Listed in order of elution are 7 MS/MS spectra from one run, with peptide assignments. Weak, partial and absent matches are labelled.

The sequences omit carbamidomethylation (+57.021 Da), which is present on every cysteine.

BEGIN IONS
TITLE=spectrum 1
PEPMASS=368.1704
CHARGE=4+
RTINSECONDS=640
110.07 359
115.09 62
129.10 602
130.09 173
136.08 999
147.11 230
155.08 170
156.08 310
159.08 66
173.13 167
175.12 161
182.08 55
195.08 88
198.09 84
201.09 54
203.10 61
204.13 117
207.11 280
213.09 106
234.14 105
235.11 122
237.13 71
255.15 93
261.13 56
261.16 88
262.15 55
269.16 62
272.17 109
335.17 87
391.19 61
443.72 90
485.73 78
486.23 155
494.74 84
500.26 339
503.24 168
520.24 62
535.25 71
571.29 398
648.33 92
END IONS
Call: TEEERTPNHDGGK
P(correct): 90%
Modifications: none
Molecular formula: C58H92N20O25
Calculated mass: 1468.6542 Da
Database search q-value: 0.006
Species: Bos taurus
Order not fixed by the main ion series: T1-D10
Explained peaks:
147.11,y1
204.13,y2
261.16,y3
129.10,y1-18
130.09,y1-17
213.09,b2-18
203.10,a2
110.07,immonium H

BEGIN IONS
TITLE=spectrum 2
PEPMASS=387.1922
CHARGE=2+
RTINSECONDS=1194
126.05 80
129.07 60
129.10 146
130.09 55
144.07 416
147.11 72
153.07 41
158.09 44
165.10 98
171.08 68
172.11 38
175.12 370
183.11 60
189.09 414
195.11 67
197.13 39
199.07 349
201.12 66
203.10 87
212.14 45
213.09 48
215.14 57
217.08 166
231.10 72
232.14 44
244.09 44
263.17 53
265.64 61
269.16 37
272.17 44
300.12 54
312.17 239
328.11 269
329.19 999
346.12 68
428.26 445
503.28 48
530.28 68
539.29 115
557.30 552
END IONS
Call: DTEVPGR
P(correct): 95%
Modifications: none
Molecular formula: C31H52N10O13
Calculated mass: 772.3715 Da
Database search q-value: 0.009
Species: Bos taurus
Order not fixed by the main ion series: D1-T2
Explained peaks:
175.12,y1
232.14,y2
329.19,y3
428.26,y4
557.30,y5
217.08,b2
346.12,b3
158.09,y1-17
312.17,y3-17
539.29,y5-18
199.07,b2-18
328.11,b3-18
189.09,a2
197.13,internal VP
203.10,internal TE-28
213.09,internal TE-18
231.10,internal TE

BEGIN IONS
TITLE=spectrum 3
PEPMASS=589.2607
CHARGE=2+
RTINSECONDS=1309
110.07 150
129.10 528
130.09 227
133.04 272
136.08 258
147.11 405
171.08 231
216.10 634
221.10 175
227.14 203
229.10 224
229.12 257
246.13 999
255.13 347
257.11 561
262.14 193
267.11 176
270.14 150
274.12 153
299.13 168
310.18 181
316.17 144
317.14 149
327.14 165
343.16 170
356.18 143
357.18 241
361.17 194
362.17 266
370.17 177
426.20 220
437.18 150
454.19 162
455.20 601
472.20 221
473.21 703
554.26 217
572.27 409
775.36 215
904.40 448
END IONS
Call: CLEENNGVDK
P(correct): 65%
Other candidates: CIEENNGVDK (25%)
The sequence fits with Ile and with Leu.
Explained peaks, taking the likeliest candidate:
147.11,y1
262.14,y2
775.36,y7
904.40,y8
274.12,b2
129.10,y1-18
130.09,y1-17
133.04,a1
246.13,a2

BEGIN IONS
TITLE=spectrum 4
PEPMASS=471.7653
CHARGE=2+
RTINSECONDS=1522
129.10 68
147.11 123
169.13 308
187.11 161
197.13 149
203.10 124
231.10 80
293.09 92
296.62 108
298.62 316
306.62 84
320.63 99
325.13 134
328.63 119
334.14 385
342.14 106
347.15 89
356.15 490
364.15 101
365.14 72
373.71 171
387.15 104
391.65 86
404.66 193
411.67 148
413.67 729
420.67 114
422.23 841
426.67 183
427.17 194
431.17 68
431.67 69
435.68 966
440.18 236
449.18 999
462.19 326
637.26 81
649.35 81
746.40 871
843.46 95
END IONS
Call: VPPNSSLTK
P(correct): 98%
Modifications: none
Molecular formula: C41H71N11O14
Calculated mass: 941.5182 Da
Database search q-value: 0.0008
Species: Bos taurus
Order not fixed by the main ion series: N4-T8
Explained peaks:
147.11,y1
649.35,y6
746.40,y7
373.71,y7^2+
843.46,y8
422.23,y8^2+
197.13,b2
129.10,y1-18
169.13,a2

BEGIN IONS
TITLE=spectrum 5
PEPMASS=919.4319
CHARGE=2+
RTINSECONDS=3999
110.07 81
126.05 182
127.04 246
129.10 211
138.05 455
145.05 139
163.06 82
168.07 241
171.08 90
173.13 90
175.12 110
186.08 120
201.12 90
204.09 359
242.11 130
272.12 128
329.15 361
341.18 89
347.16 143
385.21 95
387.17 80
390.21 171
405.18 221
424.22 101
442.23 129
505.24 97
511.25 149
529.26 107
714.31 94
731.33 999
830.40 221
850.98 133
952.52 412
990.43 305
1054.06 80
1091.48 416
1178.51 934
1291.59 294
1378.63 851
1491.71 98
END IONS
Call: TSASISLSTCVPEDNTR
P(correct): 99%
Modifications: only the fixed ones
Molecular formula: C73H124N22O31S
Calculated mass: 1836.8524 Da
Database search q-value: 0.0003
Species: Bos taurus
Order not fixed by the main ion series: T1-S4, P12-E13, N15-T16
Explained peaks:
175.12,y1
390.21,y3
505.24,y4
731.33,y6
830.40,y7
990.43,y8
1091.48,y9
1178.51,y10
1291.59,y11
1378.63,y12
1491.71,y13
347.16,b4
714.31,y6-17
171.08,b2-18
242.11,b3-18
329.15,b4-18
442.23,b5-18
529.26,b6-18
173.13,internal SI-28
201.12,internal SI

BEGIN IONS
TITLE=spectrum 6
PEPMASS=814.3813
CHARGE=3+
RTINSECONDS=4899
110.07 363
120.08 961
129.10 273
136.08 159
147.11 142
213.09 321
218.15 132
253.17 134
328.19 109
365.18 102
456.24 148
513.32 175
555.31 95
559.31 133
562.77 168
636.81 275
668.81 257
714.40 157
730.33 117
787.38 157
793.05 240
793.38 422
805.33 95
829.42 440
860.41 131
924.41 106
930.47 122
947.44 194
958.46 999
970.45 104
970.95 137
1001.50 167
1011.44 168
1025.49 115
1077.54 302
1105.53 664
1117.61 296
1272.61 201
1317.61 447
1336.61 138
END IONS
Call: LRFPAEDEFPDLSGHNNHM[Oxidation]AK
P(correct): 99%
Modifications: oxidation on M19
Molecular formula: C106H157N31O34S
Calculated mass: 2440.1230 Da
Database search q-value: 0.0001
Species: Bos taurus
Order not fixed by the main ion series: L1-E6, P10-D11, G14-H15
Explained peaks:
147.11,y1
218.15,y2
365.18,y3
730.33,y6
924.41,y8
1011.44,y9
562.77,y10^2+
1336.61,y12
668.81,y12^2+
714.40,b6
829.42,b7
958.46,b8
1105.53,b9
1317.61,b11
970.45,b17^2+
129.10,y1-18
860.41,y8-64
947.44,y9-64
1272.61,y12-64
636.81,y12-64^2+
253.17,b2-17
1077.54,a9
793.05,p-64^3+
213.09,internal PD
110.07,immonium H
120.08,immonium F
793.38,p-64^3+ iso1
970.95,b17^2+ iso1

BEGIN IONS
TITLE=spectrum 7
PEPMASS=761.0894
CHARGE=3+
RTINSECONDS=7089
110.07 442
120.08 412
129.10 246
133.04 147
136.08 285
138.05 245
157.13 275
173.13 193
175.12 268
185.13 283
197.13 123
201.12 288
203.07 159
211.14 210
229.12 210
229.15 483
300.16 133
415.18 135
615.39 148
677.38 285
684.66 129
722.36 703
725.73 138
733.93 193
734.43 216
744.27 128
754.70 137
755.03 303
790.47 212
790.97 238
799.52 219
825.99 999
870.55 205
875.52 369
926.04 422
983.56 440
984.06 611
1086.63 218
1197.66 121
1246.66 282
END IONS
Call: SDLDTVALLRPDGSAVAVVLNR
P(correct): 90%
Modifications: none
Molecular formula: C98H169N29O33
Calculated mass: 2280.2438 Da
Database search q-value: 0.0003
Species: Bos taurus
Order not fixed by the main ion series: S1-D2, P11-N21
Explained peaks:
175.12,y1
1197.66,y12
677.38,y13^2+
733.93,y14^2+
790.47,y15^2+
825.99,y16^2+
875.52,y17^2+
926.04,y18^2+
983.56,y19^2+
203.07,b2
734.43,y14^2+ iso1
790.97,y15^2+ iso1
984.06,y19^2+ iso1

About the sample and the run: The sample under study is from Bos taurus. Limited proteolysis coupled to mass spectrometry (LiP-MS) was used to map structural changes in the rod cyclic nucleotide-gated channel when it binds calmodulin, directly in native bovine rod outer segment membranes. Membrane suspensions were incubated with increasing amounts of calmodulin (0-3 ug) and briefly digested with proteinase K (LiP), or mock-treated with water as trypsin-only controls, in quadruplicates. Recorded for this sample: material: rod outer segment membranes. Digest: trypsin. For these measurements the instrument was Orbitrap Exploris 480 and fragmentation was done by HCD.